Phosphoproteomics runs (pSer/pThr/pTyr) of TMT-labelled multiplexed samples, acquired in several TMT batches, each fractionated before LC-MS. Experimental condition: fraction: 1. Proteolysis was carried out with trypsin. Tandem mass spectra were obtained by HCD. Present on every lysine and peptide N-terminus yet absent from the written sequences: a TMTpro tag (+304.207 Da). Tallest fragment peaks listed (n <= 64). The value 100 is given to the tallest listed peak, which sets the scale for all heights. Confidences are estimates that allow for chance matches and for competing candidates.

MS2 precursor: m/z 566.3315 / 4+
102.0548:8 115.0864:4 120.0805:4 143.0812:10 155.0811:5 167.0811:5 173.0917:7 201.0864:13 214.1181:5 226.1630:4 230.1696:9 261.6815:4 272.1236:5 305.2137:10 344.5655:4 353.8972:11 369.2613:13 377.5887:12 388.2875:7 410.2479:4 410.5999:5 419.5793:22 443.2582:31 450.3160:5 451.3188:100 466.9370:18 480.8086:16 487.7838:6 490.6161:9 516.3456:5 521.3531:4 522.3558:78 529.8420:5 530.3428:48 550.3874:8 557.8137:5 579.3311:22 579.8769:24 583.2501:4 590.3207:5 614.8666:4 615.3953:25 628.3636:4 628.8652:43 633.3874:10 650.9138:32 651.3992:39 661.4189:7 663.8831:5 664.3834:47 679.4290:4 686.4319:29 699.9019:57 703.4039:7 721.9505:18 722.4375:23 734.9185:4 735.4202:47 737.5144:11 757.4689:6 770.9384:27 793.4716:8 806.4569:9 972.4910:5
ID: KPGS(+79.97)VVAAAAAEAK (confidence 0.95)
Modified residues: phosphorylation on S4
Elemental formula: C79[13C]21H172N19[15N]6O30P
Theoretical neutral mass: 2261.2966 Da
Error: +0.1 ppm
Share of listed intensity explained: 78%
Backbone bonds with an ion: 10 of 13
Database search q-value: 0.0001
Order not fixed by the main ion series: P2-V5
Explained peaks: 102.0548 -> E immonium, 115.0864 -> int. AA-CO, 143.0812 -> int. AA, 155.0811 -> int. PG, 173.0917 -> int. AE-CO, 201.0864 -> int. AE, 214.1181 -> int. AAA, 226.1630 -> y1²⁺, 261.6815 -> y2²⁺, 272.1236 -> int. AAE, 305.2137 -> whole tag, 369.2613 -> b1²⁺, 451.3188 -> y1, 480.8086 -> b4-H3PO4²⁺, 522.3558 -> y2, 530.3428 -> b5-H3PO4²⁺, 579.3311 -> b5²⁺, 579.8769 -> b6-H3PO4²⁺, 615.3953 -> b7-H3PO4²⁺, 628.8652 -> b6²⁺, 633.3874 -> y3-H2O, 650.9138 -> b8-H3PO4²⁺, 651.3992 -> y3, 664.3834 -> b7²⁺, 686.4319 -> b9-H3PO4²⁺, 699.9019 -> b8²⁺, 721.9505 -> b10-H3PO4²⁺, 722.4375 -> y4, 735.4202 -> b9²⁺, 737.5144 -> b1, 757.4689 -> b11-H3PO4²⁺, 770.9384 -> b10²⁺, 793.4716 -> y5, 806.4569 -> b11²⁺